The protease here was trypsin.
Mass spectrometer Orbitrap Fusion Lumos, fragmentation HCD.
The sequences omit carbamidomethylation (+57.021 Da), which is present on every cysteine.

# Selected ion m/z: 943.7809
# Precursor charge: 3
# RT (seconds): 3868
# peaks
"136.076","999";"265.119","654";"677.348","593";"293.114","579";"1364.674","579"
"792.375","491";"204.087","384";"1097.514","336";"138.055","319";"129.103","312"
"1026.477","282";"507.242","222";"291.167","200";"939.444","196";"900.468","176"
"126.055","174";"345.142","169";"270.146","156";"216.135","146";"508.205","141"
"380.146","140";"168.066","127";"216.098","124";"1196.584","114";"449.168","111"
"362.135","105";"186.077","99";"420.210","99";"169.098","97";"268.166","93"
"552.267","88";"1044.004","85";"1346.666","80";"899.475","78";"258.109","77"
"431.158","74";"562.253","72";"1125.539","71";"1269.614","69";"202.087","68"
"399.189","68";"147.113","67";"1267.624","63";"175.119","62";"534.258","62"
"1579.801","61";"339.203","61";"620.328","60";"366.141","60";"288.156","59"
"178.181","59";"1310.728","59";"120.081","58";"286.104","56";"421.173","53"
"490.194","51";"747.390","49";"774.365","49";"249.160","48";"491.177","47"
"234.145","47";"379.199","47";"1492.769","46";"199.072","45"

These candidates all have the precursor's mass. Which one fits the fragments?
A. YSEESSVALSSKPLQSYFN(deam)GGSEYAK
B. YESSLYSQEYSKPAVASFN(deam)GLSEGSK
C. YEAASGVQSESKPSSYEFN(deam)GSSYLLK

Select B (YESSLYSQEYSKPAVASFN(deam)GLSEGSK). Counting the matched b and y ions gives 2 for A, 20 for B and 2 for C.

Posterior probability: 99%
Annotation: 147.113 y1; 234.145 y2; 291.167 y3; 420.210 y4; 507.242 y5; 620.328 y6; 677.348 y7; 792.375 y8; 939.444 y9; 1026.477 y10; 1097.514 y11; 1196.584 y12; 1267.624 y13; 1364.674 y14; 1492.769 y15; 1579.801 y16; 1044.004 y20++; 1125.539 y21++; 293.114 b2; 380.146 b3; 129.103 y1-H2O; 216.135 y2-H2O; 774.365 y8-H2O; 1346.666 y14-H2O; 362.135 b3-H2O; 449.168 b4-H2O; 562.253 b5-H2O; 265.119 a2; 169.098 internal-PA; 216.098 internal-SQ; 258.109 internal-QE; 268.166 internal-PAV; 270.146 internal-SSL-H2O; 288.156 internal-SSL; 339.203 internal-PAVA; 345.142 internal-SQE; 379.199 internal-YSK; 421.173 internal-QEY; 508.205 internal-YSQE; 120.081 immonium F; 136.076 immonium Y